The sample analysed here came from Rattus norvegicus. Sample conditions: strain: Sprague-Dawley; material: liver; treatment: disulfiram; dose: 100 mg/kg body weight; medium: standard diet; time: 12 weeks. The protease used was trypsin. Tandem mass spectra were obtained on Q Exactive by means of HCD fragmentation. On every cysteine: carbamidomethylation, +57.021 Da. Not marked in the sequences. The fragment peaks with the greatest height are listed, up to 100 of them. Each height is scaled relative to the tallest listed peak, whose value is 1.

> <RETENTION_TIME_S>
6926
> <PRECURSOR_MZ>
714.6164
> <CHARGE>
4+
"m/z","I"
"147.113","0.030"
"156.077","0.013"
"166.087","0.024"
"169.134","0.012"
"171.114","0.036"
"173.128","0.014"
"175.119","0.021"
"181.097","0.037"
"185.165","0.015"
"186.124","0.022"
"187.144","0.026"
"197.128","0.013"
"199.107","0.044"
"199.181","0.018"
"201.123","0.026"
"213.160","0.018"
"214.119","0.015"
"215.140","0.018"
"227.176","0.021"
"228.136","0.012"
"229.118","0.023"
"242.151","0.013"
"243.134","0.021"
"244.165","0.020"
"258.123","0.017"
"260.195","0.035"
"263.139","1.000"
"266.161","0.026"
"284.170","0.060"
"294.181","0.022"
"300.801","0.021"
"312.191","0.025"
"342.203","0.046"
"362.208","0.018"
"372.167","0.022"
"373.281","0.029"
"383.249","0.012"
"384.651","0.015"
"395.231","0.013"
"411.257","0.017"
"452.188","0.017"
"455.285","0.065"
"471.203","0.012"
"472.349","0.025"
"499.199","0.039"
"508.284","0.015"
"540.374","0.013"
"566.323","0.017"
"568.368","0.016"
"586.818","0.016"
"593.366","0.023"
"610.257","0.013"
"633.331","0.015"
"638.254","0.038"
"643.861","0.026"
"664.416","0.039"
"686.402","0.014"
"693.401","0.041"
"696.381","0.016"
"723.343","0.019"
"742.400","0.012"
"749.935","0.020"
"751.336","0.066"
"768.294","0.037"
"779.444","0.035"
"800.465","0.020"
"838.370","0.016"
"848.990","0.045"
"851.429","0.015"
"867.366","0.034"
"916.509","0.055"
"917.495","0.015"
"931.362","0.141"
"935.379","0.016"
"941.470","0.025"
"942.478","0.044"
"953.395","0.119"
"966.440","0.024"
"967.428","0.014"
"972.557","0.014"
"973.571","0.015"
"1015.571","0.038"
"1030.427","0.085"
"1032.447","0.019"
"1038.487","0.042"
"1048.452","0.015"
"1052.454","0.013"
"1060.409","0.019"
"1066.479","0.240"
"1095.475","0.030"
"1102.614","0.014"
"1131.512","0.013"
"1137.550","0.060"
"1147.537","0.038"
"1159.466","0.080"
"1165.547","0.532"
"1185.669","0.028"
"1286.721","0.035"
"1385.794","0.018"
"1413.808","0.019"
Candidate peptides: {"VM(ox)DHPGN(deam)YVEPTIVTGLVHDAPIVHK": 0.80, "VMDHP(ox)GN(deam)YVEPTIVTGLVHDAPIVHK": 0.15}
Same sequence; the site is what is uncertain.
Protein: Alpha-aminoadipic semialdehyde dehydrogenase (Aldh7a1, Q64057); Residues: 401-426
Matched peaks, assuming the first:
y1	147.113
y2-H2O	266.161
y2	284.170
internal-PTI-H2O	294.181
internal-PTI	312.191
b7^2+	384.651
internal-PTIV	411.257
a4	471.203
b4	499.199
y9^2+	508.284
y16^3+	566.323
y5	593.366
y12^2+	643.861
y6	664.416
y13^2+	693.401
y14^2+	749.935
b7	768.294
y7	779.444
y15^2+	800.465
y16^2+	848.990
b8-CH4SO	867.366
y8	916.509
b8	931.362
y9	1015.571
b9	1030.427
b10-CH4SO	1095.475
b10	1159.466
y11	1185.669
y12	1286.721
y13	1385.794